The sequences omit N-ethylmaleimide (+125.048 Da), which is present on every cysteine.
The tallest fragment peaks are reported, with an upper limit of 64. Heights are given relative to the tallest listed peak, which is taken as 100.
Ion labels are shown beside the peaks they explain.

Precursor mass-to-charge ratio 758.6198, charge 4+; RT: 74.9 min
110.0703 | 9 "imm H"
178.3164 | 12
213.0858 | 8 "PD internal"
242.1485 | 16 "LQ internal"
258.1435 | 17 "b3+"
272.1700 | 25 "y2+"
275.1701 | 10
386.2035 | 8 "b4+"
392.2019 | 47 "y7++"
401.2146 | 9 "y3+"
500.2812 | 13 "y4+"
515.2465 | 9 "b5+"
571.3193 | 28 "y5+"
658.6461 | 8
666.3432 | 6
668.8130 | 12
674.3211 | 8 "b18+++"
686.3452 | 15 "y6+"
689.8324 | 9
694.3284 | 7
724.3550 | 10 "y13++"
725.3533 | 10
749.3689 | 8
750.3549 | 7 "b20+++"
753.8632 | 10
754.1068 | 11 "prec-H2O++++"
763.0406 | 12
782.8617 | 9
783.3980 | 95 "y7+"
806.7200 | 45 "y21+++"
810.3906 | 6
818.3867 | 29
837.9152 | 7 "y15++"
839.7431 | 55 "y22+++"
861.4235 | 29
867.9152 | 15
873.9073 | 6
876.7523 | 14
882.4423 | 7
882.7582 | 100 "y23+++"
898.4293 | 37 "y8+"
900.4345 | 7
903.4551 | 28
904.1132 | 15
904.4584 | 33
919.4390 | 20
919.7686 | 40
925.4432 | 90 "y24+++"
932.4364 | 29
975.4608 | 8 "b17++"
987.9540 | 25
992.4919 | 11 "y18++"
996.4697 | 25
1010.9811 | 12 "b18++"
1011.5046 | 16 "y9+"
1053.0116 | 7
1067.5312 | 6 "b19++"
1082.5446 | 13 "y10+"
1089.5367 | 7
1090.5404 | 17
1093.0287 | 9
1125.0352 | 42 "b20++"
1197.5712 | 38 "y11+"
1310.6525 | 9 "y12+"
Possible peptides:
1. SGLQEVM(+15.99)MRPPDLNHLDALDPDAVEPR, 55%
2. SGLQEVMM(+15.99)RPPDLNHLDALDPDAVEPR, 45%
Positional isomers that this scan does not fully resolve.

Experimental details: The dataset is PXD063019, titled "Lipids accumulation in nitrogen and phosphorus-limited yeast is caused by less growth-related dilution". Species listed for the study: Yarrowia lipolytica and Rhodotorula toruloides. Proteins were subjected to digestion with trypsin. Ion dissociation was performed by HCD.